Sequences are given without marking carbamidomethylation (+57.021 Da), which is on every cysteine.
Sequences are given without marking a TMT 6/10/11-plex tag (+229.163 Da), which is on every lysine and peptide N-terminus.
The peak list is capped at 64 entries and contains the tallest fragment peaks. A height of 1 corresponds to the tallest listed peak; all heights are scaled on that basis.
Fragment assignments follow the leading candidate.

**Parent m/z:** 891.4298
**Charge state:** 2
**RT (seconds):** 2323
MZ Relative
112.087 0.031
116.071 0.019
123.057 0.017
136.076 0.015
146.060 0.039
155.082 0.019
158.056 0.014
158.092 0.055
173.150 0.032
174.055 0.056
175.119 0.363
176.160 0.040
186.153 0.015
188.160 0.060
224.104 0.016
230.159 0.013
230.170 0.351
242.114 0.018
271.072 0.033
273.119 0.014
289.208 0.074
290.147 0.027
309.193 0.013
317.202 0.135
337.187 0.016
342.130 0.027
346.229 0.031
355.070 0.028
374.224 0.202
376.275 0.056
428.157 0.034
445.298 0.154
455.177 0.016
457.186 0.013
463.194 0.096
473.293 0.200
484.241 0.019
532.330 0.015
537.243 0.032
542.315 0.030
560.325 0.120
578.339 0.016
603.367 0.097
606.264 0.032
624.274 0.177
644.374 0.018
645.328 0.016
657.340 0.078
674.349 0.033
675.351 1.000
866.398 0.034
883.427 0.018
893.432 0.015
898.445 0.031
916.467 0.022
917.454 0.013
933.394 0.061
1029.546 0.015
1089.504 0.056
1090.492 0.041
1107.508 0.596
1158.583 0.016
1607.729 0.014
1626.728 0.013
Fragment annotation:
175.119  y1
290.147  y2
537.243  y4
624.274  y5
866.398  y7
1107.508  y10
317.202  b1
374.224  b2
473.293  b3
560.325  b4
675.351  b5
1029.546  b9
1158.583  b10
1607.729  b14
158.092  y1-17
273.119  y2-17
463.194  y3-17
606.264  y5-18
1089.504  y10-18
542.315  b4-18
657.340  b5-18
898.445  b8-18
289.208  a1
346.229  a2
445.298  a3
532.330  a4
155.082  int. PG
224.104  int. PGS-18
242.114  int. PGS
484.241  int. PGSLE
112.087  imm. R-17
230.170  tag ion
Match: SGVSDPGSLESGW[Trp->Kynurenin]DR [probable]
Calculated mass: 1780.8431 Da | Error: +1.1 ppm | Matched intensity: 81% | Source protein: Complex I assembly factor TIMMDC1, mitochondrial (Timmdc1, Q8BUY5) | Protein positions: 43-57 | Species: Mus musculus | Neutral mass: 1780.845 Da

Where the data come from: Taxonomy: Mus musculus. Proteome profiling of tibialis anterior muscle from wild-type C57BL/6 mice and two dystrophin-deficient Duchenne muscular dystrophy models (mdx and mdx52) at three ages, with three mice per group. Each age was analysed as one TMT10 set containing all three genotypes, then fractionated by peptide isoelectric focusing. Conditions of this sample: strain: C57BL/6 background; material: tibialis anterior muscle; health: mixed: healthy and Duchenne muscular dystrophy models; multiplexed genotypes: wild type, mdx, mdx52 (3 mice each); fraction: IEF fraction 13. The enzyme used for digestion was trypsin. The peptide ions were fragmented by HCD; the mass spectrometer was Q Exactive.